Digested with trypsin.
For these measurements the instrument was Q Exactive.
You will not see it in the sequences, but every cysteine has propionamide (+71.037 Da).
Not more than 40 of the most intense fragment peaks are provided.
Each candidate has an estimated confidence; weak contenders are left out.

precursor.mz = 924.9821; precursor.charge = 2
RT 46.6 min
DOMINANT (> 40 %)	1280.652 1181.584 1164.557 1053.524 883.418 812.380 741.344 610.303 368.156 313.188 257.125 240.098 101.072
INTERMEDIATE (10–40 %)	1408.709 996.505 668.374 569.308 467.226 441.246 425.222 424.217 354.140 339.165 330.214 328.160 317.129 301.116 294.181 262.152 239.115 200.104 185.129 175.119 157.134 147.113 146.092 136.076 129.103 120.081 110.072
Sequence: LAQQQVQGLAAMGQMFK (99%)
PTMs: none | Share of listed intensity explained: 77% | Bonds covered: 14 of 16 | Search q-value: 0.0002 | Order taken from the database: L1-A2, G13-Q14
Assignments:
imm Q 101.072
imm F 120.081
y1-H2O 129.103
y1 147.113
a2 157.134
b2 185.129
internal AQ 200.104
internal QQ 257.125
y2 294.181
b3 313.188
internal MGQ 317.129
internal AQQ 328.160
b4-NH3 424.217
y3 425.222
b4 441.246
b5 569.308
y5 610.303
b6 668.374
y6 741.344
y7 812.380
y8 883.418
y9 996.505
y10 1053.524
y11-NH3 1164.557
y11 1181.584
y12 1280.652
y13 1408.709